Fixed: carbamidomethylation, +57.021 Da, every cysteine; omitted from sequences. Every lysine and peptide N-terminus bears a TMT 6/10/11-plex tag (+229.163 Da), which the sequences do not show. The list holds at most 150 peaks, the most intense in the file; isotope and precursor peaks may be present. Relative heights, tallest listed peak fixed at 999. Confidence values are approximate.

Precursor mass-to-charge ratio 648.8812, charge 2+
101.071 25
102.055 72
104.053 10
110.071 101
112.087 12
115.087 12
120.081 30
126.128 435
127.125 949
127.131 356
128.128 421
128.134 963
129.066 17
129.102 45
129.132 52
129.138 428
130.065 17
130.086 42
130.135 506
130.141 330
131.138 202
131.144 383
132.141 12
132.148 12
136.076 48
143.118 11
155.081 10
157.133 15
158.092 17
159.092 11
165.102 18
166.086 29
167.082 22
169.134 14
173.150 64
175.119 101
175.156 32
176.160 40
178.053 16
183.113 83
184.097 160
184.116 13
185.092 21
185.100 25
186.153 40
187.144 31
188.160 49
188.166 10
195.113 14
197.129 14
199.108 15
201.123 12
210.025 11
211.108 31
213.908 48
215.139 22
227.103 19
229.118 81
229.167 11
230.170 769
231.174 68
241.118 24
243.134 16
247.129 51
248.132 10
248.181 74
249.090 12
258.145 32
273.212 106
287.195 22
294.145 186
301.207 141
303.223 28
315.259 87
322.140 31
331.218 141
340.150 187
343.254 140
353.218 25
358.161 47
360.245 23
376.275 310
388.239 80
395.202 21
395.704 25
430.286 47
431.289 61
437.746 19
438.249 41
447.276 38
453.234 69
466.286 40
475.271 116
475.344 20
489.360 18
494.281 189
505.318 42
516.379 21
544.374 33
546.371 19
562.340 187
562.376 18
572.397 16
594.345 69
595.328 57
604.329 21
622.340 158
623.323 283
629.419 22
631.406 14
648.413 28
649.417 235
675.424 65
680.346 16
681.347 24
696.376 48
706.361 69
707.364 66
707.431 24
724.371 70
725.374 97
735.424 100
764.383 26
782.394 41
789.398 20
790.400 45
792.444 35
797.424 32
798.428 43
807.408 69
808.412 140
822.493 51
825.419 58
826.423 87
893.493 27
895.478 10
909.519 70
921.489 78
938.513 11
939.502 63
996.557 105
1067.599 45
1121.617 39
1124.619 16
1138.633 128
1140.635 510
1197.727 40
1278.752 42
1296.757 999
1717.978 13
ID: ASSFLGEK - secure
Mods: only the fixed ones
Monoisotopic mass: 1295.7491 Da
Precursor mass error: -1.0 ppm
Bonds covered: 7 of 7
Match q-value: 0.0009
Protein: Complement C4-B (C4B, P0C0L5)
Species: Homo sapiens
Order not shown by the fragments: none
Fragment ions: 1296.757 parent, 128.134 reporter ion, 127.125 reporter ion, 230.170 whole tag, 130.135 reporter ion, 126.128 reporter ion, 129.138 reporter ion, 128.128 reporter ion, 131.144 reporter ion, 127.131 reporter ion, 130.141 reporter ion, 376.275 y1, 131.138 reporter ion, 562.340 y3, 622.340 b4, 301.207 b1, 475.271 b3, 273.212 a1, 996.557 y7, 735.424 b5, 388.239 b2, 921.489 b7, 102.055 imm. E, 909.519 y6, 594.345 a4, 231.174 whole tag isotope, 675.424 y4, 129.132 reporter ion, 822.493 y5, 505.318 y2, 447.276 a3, 792.444 b6, 322.140 int SSF, 120.081 imm. F, 893.493 a7, 707.431 a5, 360.245 a2, 604.329 b4-H2O, 132.148 reporter ion isotope, 132.141 reporter ion isotope

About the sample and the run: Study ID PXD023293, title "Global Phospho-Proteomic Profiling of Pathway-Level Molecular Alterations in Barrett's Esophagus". Sample species: Homo sapiens. The sample: material: esophageal biopsy; multiplexed: Barrett's esophagus, paired adjacent normal and non-Barrett's control biopsies. Proteins were proteolysed with trypsin. The mass spectrometer used for acquisition was Q Exactive HF-X. Multiply charged fragments may be listed at their singly charged m/z, since the data were charge-deconvoluted.